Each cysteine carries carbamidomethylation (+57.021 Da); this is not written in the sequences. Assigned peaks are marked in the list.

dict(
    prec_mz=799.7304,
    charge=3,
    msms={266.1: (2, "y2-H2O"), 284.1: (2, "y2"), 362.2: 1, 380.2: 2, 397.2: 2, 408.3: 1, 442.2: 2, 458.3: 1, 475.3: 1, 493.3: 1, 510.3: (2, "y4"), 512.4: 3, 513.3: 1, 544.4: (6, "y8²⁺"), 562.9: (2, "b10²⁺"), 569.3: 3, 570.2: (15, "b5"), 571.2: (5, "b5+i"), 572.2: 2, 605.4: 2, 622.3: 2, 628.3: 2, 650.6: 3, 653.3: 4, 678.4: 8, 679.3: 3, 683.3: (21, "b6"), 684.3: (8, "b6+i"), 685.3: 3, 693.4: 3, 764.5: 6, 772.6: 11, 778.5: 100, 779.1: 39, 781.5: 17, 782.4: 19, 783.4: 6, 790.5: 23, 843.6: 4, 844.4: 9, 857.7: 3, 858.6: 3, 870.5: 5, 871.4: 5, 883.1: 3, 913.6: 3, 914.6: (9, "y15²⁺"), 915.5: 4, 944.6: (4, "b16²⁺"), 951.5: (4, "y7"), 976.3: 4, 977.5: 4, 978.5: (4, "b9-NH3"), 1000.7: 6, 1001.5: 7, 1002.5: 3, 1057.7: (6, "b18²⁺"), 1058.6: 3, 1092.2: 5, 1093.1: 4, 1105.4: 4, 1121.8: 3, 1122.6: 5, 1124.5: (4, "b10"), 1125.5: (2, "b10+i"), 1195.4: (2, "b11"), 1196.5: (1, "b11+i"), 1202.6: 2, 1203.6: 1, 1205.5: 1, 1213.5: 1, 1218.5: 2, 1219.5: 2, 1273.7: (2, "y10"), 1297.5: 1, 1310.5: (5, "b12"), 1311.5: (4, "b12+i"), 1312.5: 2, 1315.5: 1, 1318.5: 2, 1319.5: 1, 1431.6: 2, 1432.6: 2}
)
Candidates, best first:
  R[+10.0083]CGADIPSQEADK[+8.0142]M[+15.9949]FFLIEK[+8.0142] 99%
Calculated monoisotopic mass: 2396.1715 Da; Intensity explained: 23%; Bonds covered: 8 of 19; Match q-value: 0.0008; Order not shown by the fragments: R1-D5, P7-E10, M14-F16, E19-K20

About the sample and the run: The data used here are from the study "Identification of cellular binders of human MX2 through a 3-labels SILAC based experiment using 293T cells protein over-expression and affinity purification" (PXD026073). Sample species: Homo sapiens. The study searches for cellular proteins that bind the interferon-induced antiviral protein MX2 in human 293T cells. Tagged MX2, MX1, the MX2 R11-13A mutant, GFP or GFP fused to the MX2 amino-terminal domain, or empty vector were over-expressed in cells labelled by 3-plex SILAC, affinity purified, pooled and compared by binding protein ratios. Sample details: strain: 293T; material: cell lysate; extract: streptavidin affinity purification. Enzymatic digestion was performed using trypsin. The mass spectrometer used for acquisition was LTQ Orbitrap Velos. Fragment masses are of low resolution, good to about 0.5 m/z.